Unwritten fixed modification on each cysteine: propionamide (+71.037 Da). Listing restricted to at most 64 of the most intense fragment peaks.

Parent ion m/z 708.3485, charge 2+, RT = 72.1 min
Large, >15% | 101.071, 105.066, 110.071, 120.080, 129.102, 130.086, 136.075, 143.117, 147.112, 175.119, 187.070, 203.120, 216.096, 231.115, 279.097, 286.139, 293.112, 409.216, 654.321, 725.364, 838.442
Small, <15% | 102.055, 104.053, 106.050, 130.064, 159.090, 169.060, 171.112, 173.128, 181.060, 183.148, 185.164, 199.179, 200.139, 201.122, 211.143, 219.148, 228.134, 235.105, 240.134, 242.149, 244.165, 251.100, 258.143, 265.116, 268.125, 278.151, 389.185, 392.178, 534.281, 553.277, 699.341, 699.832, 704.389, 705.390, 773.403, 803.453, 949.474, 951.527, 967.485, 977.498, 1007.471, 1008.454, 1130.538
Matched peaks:
147.112	y1+ +K
278.151	y2+ +M
553.277	y4+ +FQ
654.321	y5+ +T
725.364	y6+ +A
838.442	y7+ +L
967.485	y8+ +E
1130.538	y9+ +Y
187.070	b2+ +EG
286.139	b3+ +V
129.102	y1-H2O+
130.086	y1-NH3+
389.185	y3-NH3+
949.474	y8-H2O+
169.060	b2-H2O+
268.125	b3-H2O+
102.055	a1+
258.143	a3+
699.341	parent-H2O++
699.832	parent-NH3++
265.116	internal YE-CO
293.112	internal YE
392.178	internal VYE
101.071	imm(Q)
104.053	imm(M)
120.080	imm(F)
136.075	imm(Y)
Candidate: EGVYELATFQMK - 0.99
Elemental formula: C64H98N14O20S
Bonds covered: 9 of 11
Protein match: Protein NipSnap homolog 3A (NIPSNAP3A, Q9UFN0)
Protein's organism: Homo sapiens
Neutral mass: 1414.682 Da

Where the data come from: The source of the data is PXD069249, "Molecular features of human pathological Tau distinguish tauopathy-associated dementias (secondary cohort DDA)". The sample material stems from Homo sapiens. Recorded for this sample: material: brain tissue, Brodmann area 39; extract: sarkosyl-insoluble fraction; clinical group: Pick's disease. Cleaved with trypsin. Instrument: Q Exactive HF; fragmentation: HCD.